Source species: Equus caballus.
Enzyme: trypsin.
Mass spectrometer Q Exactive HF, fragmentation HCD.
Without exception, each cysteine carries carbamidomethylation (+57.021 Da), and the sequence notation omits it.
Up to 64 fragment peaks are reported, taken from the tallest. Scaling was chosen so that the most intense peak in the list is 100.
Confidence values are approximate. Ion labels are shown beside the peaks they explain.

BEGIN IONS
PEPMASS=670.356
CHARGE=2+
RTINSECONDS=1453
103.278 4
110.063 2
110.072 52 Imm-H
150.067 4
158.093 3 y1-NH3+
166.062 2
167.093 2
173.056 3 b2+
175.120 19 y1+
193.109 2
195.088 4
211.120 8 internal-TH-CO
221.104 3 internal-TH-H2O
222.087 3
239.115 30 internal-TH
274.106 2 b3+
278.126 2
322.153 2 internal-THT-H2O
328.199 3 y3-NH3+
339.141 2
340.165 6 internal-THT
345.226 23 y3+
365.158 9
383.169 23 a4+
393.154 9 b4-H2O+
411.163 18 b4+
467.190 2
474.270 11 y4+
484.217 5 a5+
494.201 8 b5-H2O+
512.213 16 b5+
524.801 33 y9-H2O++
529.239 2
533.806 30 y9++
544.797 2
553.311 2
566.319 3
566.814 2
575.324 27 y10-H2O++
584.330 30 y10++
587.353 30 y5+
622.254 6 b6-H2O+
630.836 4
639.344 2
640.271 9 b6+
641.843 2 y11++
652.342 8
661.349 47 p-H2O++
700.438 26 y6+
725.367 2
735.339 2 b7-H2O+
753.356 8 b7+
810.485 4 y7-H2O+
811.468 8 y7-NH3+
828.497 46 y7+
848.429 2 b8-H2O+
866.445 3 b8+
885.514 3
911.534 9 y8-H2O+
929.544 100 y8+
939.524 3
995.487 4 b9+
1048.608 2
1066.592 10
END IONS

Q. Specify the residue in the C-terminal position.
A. Residue: arginine (R).

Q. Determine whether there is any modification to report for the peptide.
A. No, none to report.

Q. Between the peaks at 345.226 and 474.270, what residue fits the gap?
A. Peak-to-peak difference 129.044; matches glutamate (E), residue mass 129.043.

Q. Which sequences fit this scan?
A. GDTHTQILEGLR, high